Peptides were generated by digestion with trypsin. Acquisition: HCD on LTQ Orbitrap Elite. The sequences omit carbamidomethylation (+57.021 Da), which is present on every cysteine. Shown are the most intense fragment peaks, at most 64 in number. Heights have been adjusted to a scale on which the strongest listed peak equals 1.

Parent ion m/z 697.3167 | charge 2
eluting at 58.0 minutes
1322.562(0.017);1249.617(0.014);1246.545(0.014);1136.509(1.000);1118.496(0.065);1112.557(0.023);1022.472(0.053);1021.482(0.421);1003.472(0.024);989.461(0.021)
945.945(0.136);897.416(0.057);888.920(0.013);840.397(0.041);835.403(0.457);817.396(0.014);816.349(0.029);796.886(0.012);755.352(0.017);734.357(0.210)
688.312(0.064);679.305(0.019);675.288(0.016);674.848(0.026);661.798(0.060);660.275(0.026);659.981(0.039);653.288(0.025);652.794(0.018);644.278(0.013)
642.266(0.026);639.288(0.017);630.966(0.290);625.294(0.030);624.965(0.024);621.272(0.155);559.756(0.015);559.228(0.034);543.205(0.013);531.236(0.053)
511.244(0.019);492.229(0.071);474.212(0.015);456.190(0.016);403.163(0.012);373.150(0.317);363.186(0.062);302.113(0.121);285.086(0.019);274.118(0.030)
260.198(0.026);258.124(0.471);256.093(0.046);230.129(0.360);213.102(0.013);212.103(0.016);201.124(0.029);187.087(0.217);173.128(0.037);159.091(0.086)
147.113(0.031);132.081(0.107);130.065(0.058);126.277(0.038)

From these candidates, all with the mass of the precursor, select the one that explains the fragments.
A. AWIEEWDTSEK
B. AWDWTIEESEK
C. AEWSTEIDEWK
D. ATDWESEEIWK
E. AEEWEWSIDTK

B, AWDWTIEESEK.

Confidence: 0.99
Assignments: y1 (147.113); y3 (363.186); y4 (492.229); y5 (621.272); y6 (734.357); y7 (835.403); y8 (1021.482); y8^2 (511.244); y9 (1136.509); y10^2 (661.798); b2 (258.124); b3 (373.150); b4 (559.228); b5 (660.275); y7-H2O (817.396); y8-H2O (1003.472); y9-H2O^2 (559.756); y10-H2O^2 (652.794); y10-NH3^2 (653.288); b5-H2O (642.266); b6-H2O (755.352); a2 (230.129); a4 (531.236); precursor-H2O^2 (688.312); internal WD-CO (274.118); internal WD (302.113); internal DWT (403.163); Imm-W (159.091)